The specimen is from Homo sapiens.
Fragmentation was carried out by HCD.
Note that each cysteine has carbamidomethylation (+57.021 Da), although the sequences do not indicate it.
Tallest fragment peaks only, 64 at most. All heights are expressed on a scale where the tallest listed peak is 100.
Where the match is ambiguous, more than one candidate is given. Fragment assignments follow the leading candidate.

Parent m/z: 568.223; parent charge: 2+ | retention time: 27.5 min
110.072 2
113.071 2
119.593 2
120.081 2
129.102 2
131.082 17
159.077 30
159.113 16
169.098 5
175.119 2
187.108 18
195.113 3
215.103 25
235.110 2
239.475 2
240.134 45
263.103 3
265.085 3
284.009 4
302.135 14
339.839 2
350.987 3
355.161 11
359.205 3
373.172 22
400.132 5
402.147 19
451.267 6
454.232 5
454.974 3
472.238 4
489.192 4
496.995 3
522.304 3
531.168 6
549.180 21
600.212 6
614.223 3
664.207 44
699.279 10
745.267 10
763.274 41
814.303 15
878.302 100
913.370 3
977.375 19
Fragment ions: 265.085 -> y2 +MD; 402.147 -> y3 +H; 549.180 -> y4 +M[+15.9949]; 664.207 -> y5 +D; 763.274 -> y6 +V; 878.302 -> y7 +D; 977.375 -> y8 +V; 489.192 -> y8²⁺; 159.077 -> b2 +AS; 373.172 -> b4 +VD; 472.238 -> b5 +V; 531.168 -> y4-H2O; 600.212 -> y5-CH4SO; 699.279 -> y6-CH4SO; 745.267 -> y6-H2O; 814.303 -> y7-CH4SO; 913.370 -> y8-CH4SO; 240.134 -> b3-H2O; 355.161 -> b4-H2O; 454.232 -> b5-H2O; 131.082 -> a2; 159.113 -> int(SV-CO); 169.098 -> int(SV-H2O); 187.108 -> int(SV); 215.103 -> int(VD); 302.135 -> int(SVD); 400.132 -> int(DM[+15.9949]H); 110.072 -> immonium H
Suggested sequence: ASVDVDM[+15.9949]HMD
Est. probability: 0.98
Modified residues: oxidation on M7
Chemical formula: C44H70N12O19S2
Theoretical neutral mass: 1134.4322 Da
Matched intensity: 91%
Source protein: Beta,beta-carotene 15,15'-dioxygenase (BCO1, Q9HAY6)
Residues: 503-512
Species: Homo sapiens
Residues the ladder does not order: A1-S2, M9-D10